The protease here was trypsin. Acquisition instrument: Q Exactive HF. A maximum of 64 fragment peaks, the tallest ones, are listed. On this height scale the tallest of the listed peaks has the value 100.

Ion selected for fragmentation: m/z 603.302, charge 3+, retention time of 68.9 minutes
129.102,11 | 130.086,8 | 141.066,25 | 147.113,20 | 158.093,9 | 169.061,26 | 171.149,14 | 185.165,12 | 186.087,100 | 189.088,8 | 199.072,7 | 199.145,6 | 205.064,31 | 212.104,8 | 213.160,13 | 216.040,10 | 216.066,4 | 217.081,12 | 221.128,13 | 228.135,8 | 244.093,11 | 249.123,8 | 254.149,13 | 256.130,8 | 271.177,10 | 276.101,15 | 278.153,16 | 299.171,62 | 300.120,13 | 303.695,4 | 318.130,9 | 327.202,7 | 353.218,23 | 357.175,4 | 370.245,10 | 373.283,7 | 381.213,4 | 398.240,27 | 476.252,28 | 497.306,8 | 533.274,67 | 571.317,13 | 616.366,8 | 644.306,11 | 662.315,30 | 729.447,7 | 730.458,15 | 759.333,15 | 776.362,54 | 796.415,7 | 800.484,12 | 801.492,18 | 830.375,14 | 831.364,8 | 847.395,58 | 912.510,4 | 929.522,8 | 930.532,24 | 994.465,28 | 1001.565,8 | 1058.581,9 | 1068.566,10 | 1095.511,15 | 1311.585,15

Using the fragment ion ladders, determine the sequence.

From precursor m/z 603.302 and charge 3+, the neutral mass comes to 1806.884 Da.

y series, reading in from the C-terminus, initial value water plus a proton (19.018):
y1 147.113: +128.095 = K
y2 278.153: +131.040 = M
y4 476.252: +198.099 = tentatively P + T, order unknown
y5 533.274: +57.022 = G
y6 662.315: +129.041 = E
y7 776.362: +114.047 = N
y8 847.395: +71.033 = A
y9 994.465: +147.070 = F
y10 1095.511: +101.046 = T
y12 1311.585: +216.074 = tentatively D + T, or E + S, order unknown
Subtract the last y ion from the whole peptide (MH+): 496.31 = an unassigned stretch

b series, N-terminal end first, starting from the mass of a proton (1.007):
b2 186.087: +185.080 = tentatively A + N, or G + Q, order unknown
b3 299.171: +113.084 = L/I
b4 398.240: +99.069 = V
b5 497.306: +99.066 = V

From these steps alone: {185.080}LVV{216.074}TFANEG{198.099}MK. Read L as L or I.

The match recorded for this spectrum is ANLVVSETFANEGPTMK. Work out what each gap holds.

185.080 Da is AN, whose residues add up to 185.080.
216.074 Da is SE, whose residues add up to 216.075.
198.099 Da is PT, whose residues add up to 198.100.
Total: 1806.882 Da calculated, 1806.884 Da from the precursor.

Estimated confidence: secure, 99%
What each peak is:
* 147.113 = y1
* 278.153 = y2
* 476.252 = y4
* 533.274 = y5
* 662.315 = y6
* 776.362 = y7
* 847.395 = y8
* 994.465 = y9
* 1095.511 = y10
* 1311.585 = y12
* 186.087 = b2
* 299.171 = b3
* 398.240 = b4
* 497.306 = b5
* 129.102 = y1-H2O
* 130.086 = y1-NH3
* 644.306 = y6-H2O
* 759.333 = y7-NH3
* 830.375 = y8-NH3
* 169.061 = b2-NH3
* 381.213 = b4-NH3
* 796.415 = b8-H2O
* 158.093 = a2
* 271.177 = a3
* 370.245 = a4
* 171.149 = internal VV-CO
* 185.165 = internal LV-CO
* 189.088 = internal SE-CO
* 199.072 = internal SE-H2O
* 199.145 = internal VV
* 213.160 = internal LV
* 217.081 = internal SE
* 221.128 = internal TF-CO
* 228.135 = internal NL
* 244.093 = internal NE
* 249.123 = internal TF
* 256.130 = internal GPT
* 300.120 = internal SET-H2O
* 318.130 = internal SET
* 327.202 = internal NLV
Likely also present: M[Oxidation]GAEAIQDLLK [z=2] - b2 205.064, b3 276.101, y3 373.283, y5 616.366, y6 729.447, y7 800.484, y8 929.522